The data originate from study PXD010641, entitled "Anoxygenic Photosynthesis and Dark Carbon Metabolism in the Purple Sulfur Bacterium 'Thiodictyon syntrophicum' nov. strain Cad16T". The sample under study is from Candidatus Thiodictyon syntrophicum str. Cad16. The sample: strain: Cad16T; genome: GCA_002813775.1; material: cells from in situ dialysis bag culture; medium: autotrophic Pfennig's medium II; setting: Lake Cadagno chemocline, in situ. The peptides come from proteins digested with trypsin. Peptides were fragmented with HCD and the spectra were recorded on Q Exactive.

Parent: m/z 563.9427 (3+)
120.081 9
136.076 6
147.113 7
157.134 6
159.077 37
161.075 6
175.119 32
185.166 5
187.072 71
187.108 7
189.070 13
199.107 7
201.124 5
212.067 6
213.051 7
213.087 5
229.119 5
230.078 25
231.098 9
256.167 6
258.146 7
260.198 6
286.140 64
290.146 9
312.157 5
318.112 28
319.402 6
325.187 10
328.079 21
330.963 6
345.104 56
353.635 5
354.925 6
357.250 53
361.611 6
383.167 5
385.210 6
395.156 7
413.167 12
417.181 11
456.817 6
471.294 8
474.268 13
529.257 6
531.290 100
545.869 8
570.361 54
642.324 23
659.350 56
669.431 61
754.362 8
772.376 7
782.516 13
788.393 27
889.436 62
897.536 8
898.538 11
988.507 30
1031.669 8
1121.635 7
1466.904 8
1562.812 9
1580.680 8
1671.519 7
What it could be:
* DAVVGMEVTEQGAIDR: 99%
Monoisotopic mass: 1688.8039 Da | Precursor mass error: +1.4 ppm | Explained intensity: 54% | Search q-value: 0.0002 | Protein: Enolase (eno, A0A2K8UD82) | Location: 77-92 | Measured neutral mass: 1688.806 Da
Marked peaks:
* 159.077 = a2
* 161.075 = internal-GM-CO
* 175.119 = y1
* 187.072 = b2
* 189.070 = internal-GM
* 201.124 = internal-VT
* 213.087 = internal-TE-H2O
* 229.119 = internal-EV
* 231.098 = internal-TE
* 256.167 = internal-VVG
* 258.146 = a3
* 286.140 = b3
* 290.146 = y2
* 318.112 = internal-GME
* 385.210 = b4
* 417.181 = internal-VGME
* 474.268 = y4
* 531.290 = y5
* 642.324 = y6-NH3
* 659.350 = y6
* 788.393 = y7
* 889.436 = y8
* 988.507 = y9